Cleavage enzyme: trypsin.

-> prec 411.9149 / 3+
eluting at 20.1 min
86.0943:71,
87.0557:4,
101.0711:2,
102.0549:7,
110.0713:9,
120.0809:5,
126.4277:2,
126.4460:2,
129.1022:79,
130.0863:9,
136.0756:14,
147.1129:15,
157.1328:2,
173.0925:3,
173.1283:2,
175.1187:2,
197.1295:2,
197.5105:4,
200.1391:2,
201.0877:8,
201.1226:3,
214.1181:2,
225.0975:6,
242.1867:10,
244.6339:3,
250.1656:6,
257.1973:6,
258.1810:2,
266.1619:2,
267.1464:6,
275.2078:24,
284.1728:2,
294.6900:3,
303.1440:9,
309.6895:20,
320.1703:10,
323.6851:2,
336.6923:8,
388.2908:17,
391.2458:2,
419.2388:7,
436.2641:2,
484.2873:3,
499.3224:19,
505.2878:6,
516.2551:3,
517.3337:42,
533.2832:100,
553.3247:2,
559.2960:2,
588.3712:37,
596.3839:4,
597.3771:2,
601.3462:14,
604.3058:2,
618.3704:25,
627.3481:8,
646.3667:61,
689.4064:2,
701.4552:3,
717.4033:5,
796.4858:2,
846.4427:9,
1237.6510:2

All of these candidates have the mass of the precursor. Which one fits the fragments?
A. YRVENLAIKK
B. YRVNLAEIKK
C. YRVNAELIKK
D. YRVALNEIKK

B - YRVNLAEIKK. Matches among the b and y ions: 6 for A, 15 for B, 9 for C and 8 for D.

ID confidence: high
Peaks accounted for: [(533.2832, "b4"), (129.1022, "y1-H2O"), (86.0943, "imm. L/I"), (646.3667, "b5"), (517.3337, "y4"), (588.3712, "y5"), (618.3704, "a5"), (275.2078, "y2"), (499.3224, "y4-H2O"), (388.2908, "y3"), (147.1129, "y1"), (136.0756, "imm. Y"), (320.1703, "b2"), (242.1867, "internal IK"), (130.0863, "y1-NH3"), (303.1440, "b2-NH3"), (846.4427, "b7"), (201.0877, "internal AE"), (102.0549, "imm. E"), (419.2388, "b3"), (267.1464, "b4 2+"), (257.1973, "y2-H2O"), (505.2878, "a4"), (250.1656, "y4-H2O 2+"), (717.4033, "b6"), (87.0557, "imm. N"), (173.0925, "internal AE-CO"), (701.4552, "y6"), (516.2551, "b4-NH3"), (294.6900, "y5 2+"), (689.4064, "a6"), (214.1181, "internal VN"), (391.2458, "a3"), (323.6851, "b5 2+"), (258.1810, "y2-NH3")]